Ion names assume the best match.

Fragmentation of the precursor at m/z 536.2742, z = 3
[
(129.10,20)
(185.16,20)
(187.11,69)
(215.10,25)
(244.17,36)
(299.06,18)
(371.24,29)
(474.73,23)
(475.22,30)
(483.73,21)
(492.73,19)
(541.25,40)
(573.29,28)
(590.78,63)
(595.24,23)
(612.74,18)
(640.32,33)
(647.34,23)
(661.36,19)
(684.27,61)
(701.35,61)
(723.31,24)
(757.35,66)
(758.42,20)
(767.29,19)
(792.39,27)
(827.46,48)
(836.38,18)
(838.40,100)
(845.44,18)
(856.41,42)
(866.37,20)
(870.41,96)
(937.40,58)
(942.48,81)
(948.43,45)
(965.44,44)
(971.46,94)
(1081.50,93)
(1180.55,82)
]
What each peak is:
244.17  y_2 +PK
573.29  y_5 +EEA
701.35  y_6 +Q
838.40  y_7 +H
1081.50  y_9 +DQ
541.25  y_9²⁺
1180.55  y_10 +V
590.78  y_10²⁺
640.32  y_11²⁺ +V
215.10  b_2 +DV
129.10  y_1-H2O
474.73  y_8-H2O²⁺
475.22  y_8-NH3²⁺
187.11  a_2
Rank 1: DVIVVDQHQEEAPK - 99%
Modifications: none
Error: +0.6 ppm
Protein: Uncharacterized protein (PPAR00522_LOCUS6464, A0A7S0YH17)
Protein positions: 196-209
Measured neutral mass: 1605.801 Da
Residues whose order the peaks leave open: D1-V2, D6-Q7, E10-A12, P13-K14

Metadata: The specimen is from Polytomella sp. SAG 198.80. Conditions of this sample: strain: SAG 198.80; material: cells; medium: HAP medium with acetate (1 gC/L); time: exponential growth phase. Enzyme: trypsin. Measured on Q Exactive HF.